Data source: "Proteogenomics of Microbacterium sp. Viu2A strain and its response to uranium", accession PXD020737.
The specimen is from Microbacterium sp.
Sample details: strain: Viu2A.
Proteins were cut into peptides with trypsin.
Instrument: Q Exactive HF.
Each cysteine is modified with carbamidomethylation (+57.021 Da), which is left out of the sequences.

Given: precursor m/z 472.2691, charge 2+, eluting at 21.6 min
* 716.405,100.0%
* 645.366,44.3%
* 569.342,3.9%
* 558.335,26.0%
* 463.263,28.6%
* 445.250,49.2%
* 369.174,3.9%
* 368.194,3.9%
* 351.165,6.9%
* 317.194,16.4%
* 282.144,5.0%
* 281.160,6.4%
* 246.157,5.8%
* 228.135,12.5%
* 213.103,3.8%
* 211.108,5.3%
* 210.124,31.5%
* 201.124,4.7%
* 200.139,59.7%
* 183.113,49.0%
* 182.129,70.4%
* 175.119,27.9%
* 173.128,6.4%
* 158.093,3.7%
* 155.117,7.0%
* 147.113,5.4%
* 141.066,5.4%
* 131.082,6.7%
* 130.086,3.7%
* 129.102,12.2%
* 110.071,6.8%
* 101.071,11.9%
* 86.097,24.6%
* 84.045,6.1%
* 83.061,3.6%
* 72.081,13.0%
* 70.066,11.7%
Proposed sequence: QVASIQAAR
Match probability: 99%
Other possibilities: none in contention
PTMs: none; Theoretical neutral mass: 942.5247 Da; Mass error: -1.1 ppm; Bond coverage: 7 of 8; From protein: 50S ribosomal protein L9 (rplI, A0ACD4B6M7); Residues whose order the peaks leave open: Q1-V2
Assignments: 175.119 = y1, 246.157 = y2, 317.194 = y3, 445.250 = y4, 558.335 = y5, 645.366 = y6, 716.405 = y7, 228.135 = b2, 158.093 = y1-NH3, 210.124 = b2-H2O, 211.108 = b2-NH3, 281.160 = b3-H2O, 282.144 = b3-NH3, 368.194 = b4-H2O, 369.174 = b4-NH3, 101.071 = a1, 200.139 = a2, 463.263 = precursor-H2O++, 173.128 = internal-SI-CO, 183.113 = internal-SI-H2O, 201.124 = internal-SI, 72.081 = immonium V, 84.045 = immonium Q-NH3, 86.097 = immonium L/I